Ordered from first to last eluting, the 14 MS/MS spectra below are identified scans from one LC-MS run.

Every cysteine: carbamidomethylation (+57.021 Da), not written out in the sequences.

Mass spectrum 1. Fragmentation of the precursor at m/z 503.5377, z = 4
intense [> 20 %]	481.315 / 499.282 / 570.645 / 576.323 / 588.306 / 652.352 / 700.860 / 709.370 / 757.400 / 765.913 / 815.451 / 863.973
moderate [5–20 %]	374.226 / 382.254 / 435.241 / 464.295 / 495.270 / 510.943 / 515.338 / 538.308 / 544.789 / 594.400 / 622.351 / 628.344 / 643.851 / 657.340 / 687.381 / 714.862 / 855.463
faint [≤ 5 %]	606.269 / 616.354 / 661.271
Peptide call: KGVPVLNKSNMRGDQLVR
Probability: 99%
Labelled peaks:
515.34	y4+
687.38	y6+
544.79	y9++
588.31	y10++
652.35	y11++
435.24	y11+++
709.37	y12++
765.91	y13++
510.94	y13+++
815.45	y14++
863.97	y15++
576.32	y15+++
628.34	y17+++
481.32	b5+
594.40	b6+
700.86	y12-NH3++
757.40	y13-NH3++
855.46	y15-NH3++
464.30	b5-NH3+
499.28	p-NH3++++

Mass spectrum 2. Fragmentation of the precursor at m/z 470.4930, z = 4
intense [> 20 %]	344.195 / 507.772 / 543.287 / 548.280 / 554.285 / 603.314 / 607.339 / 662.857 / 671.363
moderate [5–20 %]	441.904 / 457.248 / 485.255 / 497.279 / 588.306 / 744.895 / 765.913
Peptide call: AFGDFQKATPEERNLR
Probability: 99%
Labelled peaks:
344.20	y5++
457.25	y7++
507.77	y8++
543.29	y9++
607.34	y10++
671.36	y11++
744.90	y12++
554.29	y14+++
603.31	y15+++
662.86	y11-NH3++

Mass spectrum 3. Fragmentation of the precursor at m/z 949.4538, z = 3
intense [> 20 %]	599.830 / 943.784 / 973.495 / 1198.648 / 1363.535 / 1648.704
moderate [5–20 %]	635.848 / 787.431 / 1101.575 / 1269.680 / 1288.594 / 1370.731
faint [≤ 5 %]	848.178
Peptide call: [+42.0106]-ASENNGSRSDSESITAPKADSTVVEPR
Probability: 90%
Labelled peaks:
787.43	y7+
973.50	y9+
1198.65	y11+
599.83	y11++
1269.68	y12+
1370.73	y13+
1363.54	b13+
1648.70	b16+
943.78	p-NH3+++

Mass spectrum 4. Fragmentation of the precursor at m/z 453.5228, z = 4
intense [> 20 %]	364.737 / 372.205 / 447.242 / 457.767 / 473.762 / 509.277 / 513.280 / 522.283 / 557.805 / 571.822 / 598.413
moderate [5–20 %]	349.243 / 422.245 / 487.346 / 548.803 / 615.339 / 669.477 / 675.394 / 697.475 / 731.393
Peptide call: RISLKVPAGVDSGSRLR
Probability: 90%
Labelled peaks:
675.39	y6+
473.76	y9++
509.28	y10++
557.81	y11++
372.21	y11+++
598.41	b5+
697.48	b6+
349.24	b6++
548.80	y11-H2O++
669.48	a6+

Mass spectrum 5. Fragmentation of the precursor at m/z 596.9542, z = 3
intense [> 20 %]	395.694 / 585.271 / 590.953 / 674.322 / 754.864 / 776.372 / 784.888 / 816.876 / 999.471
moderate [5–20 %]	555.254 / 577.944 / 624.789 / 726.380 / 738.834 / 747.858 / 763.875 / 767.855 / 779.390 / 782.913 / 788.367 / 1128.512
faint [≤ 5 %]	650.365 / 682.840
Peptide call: GYGFVRFGDENERSR
Probability: 90%
Labelled peaks:
395.69	y6++
555.25	y9++
682.84	y11++
784.89	y13++
577.94	y14+++
999.47	b9+
1128.51	b10+
624.79	y10-NH3++
674.32	y11-NH3++
747.86	y12-NH3++
776.37	y13-NH3++
590.95	p-H2O+++

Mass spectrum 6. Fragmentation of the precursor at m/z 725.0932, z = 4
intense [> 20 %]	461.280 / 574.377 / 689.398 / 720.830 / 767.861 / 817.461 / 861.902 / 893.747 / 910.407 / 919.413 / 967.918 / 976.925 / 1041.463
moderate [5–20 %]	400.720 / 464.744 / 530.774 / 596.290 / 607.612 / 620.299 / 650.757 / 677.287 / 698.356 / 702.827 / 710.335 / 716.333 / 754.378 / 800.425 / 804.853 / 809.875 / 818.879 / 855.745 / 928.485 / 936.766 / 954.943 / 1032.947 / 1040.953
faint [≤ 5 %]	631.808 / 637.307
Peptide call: QTDGDRWRGLAYDTSDDQQDITRGK
Probability: 90%
Labelled peaks:
461.28	y4+
574.38	y5+
689.40	y6+
817.46	y7+
530.77	y9++
631.81	y11++
710.34	b12++
767.86	b13++
861.90	b15++
919.41	b16++
976.93	b17++
1040.95	b18++
800.43	y7-NH3+
400.72	y7-NH3++
928.49	y8-NH3+
464.74	y8-NH3++
620.30	b11-NH3++
809.88	b14-NH3++
910.41	b16-H2O++
967.92	b17-H2O++
720.83	p-NH3++++
1041.46	b18++ isotope

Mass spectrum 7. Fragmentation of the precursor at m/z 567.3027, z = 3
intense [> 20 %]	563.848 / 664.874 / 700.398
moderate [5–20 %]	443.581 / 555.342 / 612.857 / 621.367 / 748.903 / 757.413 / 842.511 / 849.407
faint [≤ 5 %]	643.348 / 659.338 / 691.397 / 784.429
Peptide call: [+42.0106]-GSNASDPAVLKTWRR
Probability: 90%
Labelled peaks:
563.85	y9++
621.37	y10++
664.87	y11++
700.40	y12++
757.41	y13++
842.51	y6-NH3+
555.34	y9-NH3++
612.86	y10-NH3++
691.40	y12-H2O++
748.90	y13-NH3++

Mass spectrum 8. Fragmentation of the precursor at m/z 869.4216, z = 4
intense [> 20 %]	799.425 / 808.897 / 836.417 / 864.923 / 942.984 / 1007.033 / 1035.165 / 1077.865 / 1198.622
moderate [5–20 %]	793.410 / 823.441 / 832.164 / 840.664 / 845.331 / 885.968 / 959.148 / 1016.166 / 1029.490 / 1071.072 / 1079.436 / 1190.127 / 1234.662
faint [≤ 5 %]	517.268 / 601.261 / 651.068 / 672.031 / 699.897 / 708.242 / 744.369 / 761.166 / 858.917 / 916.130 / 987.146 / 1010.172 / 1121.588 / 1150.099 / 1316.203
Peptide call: DQKGGDEDYAPGTQKNVSGEVIRWNNVSGPEK
Probability: 90%
Labelled peaks:
517.27	y5+
836.42	y15++
885.97	y16++
942.98	y17++
1007.03	y18++
1071.07	y19++
1121.59	y20++
1150.10	y21++
1198.62	y22++
799.43	y22+++
1016.17	y28+++
1035.17	y29+++
1077.87	y30+++
840.66	y31++++
601.26	b6+
845.33	b8+
1079.44	b10+
1190.13	y22-NH3++
864.92	p-H2O++++

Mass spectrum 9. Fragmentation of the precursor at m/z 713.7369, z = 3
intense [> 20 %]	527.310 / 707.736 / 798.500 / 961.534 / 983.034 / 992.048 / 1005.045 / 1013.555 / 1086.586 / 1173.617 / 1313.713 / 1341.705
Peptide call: ISASESRLIESPAPGIISRR
Probability: 90%
Labelled peaks:
798.50	y7+
527.31	y10++
1013.56	y19++
1086.59	b10+
1173.62	b11+
1341.71	b13+
983.03	b19++
961.53	y18-NH3++
1005.05	y19-NH3++
1313.71	a13+
707.74	p-H2O+++

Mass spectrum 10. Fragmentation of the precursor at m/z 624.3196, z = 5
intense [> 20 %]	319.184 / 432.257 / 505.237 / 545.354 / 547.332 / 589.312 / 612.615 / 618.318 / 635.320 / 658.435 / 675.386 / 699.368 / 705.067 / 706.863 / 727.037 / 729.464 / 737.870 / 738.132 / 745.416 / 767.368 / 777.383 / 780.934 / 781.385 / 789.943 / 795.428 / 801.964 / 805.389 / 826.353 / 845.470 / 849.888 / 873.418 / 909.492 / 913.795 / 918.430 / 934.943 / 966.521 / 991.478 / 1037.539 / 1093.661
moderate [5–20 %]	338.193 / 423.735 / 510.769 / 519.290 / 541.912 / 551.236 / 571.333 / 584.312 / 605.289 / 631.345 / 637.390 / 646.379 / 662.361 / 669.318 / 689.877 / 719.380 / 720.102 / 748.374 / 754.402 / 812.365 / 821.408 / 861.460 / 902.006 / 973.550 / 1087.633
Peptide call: AVAHHTDCTFIRVSGSELVQKYIGEGSR
Probability: 90%
Labelled peaks:
505.24	y5+
618.32	y6+
781.39	y7+
909.49	y8+
1037.54	y9+
689.88	y12++
913.80	y24+++
934.94	b17++
991.48	b18++
519.29	internal VQKY

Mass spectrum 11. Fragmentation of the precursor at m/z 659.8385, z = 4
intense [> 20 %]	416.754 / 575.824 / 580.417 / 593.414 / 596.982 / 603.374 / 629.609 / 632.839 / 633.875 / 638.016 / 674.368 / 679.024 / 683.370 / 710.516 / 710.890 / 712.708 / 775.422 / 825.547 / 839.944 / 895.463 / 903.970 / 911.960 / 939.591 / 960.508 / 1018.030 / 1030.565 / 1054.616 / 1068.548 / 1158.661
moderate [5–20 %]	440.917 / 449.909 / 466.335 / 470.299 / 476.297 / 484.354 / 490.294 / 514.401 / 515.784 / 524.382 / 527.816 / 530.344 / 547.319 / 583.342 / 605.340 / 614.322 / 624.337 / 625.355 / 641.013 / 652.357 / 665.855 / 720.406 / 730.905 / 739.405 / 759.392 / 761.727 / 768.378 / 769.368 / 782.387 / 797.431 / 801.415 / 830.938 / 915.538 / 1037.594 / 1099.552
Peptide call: [-17.0265]-QLEFTDIQEEYVKDEQKNLKR
Probability: 99%
Labelled peaks:
530.34	y4+
915.54	y7+
1030.57	y8+
515.78	y8++
1158.66	y9+
710.89	y11++
775.42	y12++
839.94	y13++
903.97	y14++
960.51	y15++
1018.03	y16++
679.02	y16+++
1068.55	y17++
712.71	y17+++
761.73	y18+++
830.94	y13-H2O++
895.46	y14-NH3++

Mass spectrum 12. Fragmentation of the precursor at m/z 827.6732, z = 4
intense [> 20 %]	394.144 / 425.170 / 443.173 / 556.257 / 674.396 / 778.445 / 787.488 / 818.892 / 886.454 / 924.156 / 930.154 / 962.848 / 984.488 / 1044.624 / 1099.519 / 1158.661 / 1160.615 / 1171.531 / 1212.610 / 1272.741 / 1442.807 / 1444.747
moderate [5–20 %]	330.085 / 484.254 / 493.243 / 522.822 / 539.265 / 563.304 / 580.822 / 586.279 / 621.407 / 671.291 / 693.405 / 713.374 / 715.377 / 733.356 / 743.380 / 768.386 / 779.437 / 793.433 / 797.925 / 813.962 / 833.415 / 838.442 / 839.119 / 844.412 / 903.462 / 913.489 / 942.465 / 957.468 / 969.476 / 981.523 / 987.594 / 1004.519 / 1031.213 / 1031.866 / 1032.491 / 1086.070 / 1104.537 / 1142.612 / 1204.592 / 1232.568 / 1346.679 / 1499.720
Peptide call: GCGFVQFANRQSAEEAIGNLNGTVIGKNTVR
Probability: 90%
Labelled peaks:
674.40	y6+
787.49	y7+
987.59	y9+
1044.62	y10+
1158.66	y11+
693.41	y13++
1442.81	y14+
778.45	y15++
813.96	y16++
1086.07	y21++
962.85	y27+++
1212.61	y23-NH3++

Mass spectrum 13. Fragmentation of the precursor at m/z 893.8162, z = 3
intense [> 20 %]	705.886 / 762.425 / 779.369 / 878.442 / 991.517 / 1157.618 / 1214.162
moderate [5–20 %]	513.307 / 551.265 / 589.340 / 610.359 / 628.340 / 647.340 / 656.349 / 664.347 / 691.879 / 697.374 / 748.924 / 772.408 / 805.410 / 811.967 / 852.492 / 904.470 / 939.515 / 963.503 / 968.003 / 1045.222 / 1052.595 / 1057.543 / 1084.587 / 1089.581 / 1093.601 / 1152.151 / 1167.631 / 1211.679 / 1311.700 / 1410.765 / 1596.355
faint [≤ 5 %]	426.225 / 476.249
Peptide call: LRKDPLESIDSGVLVSEKFAEIFS
Probability: 99%
Labelled peaks:
513.31	b4+
610.36	b5+
852.49	b7+
939.52	b8+
1052.60	b9+
1167.63	b10+
1311.70	b12+
656.35	b12++
1410.77	b13+
705.89	b13++
762.43	b14++
811.97	b15++
1157.62	b21++
1214.16	b22++
805.41	y15-H2O++
647.34	b12-H2O++
697.37	b13-NH3++
1084.59	b20-NH3++
476.25	internal EKFA

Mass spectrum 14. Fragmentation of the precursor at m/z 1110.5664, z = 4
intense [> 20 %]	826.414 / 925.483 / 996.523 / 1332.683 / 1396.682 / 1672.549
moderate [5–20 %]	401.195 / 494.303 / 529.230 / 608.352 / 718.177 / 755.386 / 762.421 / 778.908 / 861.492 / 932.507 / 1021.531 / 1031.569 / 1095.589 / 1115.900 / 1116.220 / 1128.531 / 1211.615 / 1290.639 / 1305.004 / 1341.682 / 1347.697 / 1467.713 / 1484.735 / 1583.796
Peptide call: SANQQNEILEYLKSLEPQNLKELTSTAGEDVAVAM[+15.9949]NTFVK
Probability: 90%
Labelled peaks:
494.30	y4+
608.35	y5+
755.39	y6+
826.41	y7+
925.48	y8+
996.52	y9+
1095.59	y10+
1396.68	y13+
1467.71	y14+
529.23	b5+
762.42	y7-CH4SO+
1332.68	y13-CH4SO+

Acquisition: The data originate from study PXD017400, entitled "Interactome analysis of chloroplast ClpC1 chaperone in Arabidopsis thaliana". Sampled organism(s): Arabidopsis thaliana. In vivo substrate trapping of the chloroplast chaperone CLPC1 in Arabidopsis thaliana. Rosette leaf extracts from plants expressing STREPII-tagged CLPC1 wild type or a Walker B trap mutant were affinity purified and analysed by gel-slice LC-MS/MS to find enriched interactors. Sample conditions: material: rosette leaf, StrepTactin affinity eluate. The protein sample was treated with trypsin for digestion. The spectra were recorded on Q Exactive.